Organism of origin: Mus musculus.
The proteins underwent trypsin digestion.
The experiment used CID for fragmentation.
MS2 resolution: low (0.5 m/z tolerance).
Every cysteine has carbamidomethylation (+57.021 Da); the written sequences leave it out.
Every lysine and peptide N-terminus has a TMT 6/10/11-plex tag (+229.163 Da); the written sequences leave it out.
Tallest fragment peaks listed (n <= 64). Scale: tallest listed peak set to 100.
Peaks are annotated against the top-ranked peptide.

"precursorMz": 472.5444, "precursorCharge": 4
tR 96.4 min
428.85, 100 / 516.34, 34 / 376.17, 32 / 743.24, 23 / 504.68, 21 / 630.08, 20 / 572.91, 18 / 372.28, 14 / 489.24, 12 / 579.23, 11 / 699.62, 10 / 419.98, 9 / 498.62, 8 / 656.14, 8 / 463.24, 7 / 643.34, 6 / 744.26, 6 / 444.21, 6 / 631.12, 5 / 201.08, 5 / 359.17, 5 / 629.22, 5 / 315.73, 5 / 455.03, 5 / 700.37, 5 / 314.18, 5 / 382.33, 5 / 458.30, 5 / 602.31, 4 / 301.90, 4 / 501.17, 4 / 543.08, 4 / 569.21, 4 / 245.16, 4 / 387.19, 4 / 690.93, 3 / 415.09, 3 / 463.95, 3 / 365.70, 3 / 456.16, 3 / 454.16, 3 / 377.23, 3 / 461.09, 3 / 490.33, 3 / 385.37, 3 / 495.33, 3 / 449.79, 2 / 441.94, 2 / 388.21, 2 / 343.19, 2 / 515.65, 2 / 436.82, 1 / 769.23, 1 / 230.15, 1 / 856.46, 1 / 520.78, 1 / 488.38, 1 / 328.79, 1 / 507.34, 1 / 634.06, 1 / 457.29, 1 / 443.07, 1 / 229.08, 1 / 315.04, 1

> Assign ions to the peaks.
372.28: b5++, 376.17: y1+, 377.23: y1+ M+1, 428.85: b6++, 489.24: y2+, 490.33: y2+ M+1, 501.17: b3+, 516.34: y7++, 572.91: y8++, 579.23: b9++, 602.31: y3+, 630.08: b4+, 631.12: b4+ M+1, 699.62: b11++, 743.24: b5+, 744.26: b5+ M+1

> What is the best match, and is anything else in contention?
GTIEILSDVQLIK
Probability correct: 0.99

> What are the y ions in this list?
y1, y2, y3, y7 and y8.

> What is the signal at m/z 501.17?
m/z 501.17 represents b3+, namely the first 3 residues (GTI), charge 1+.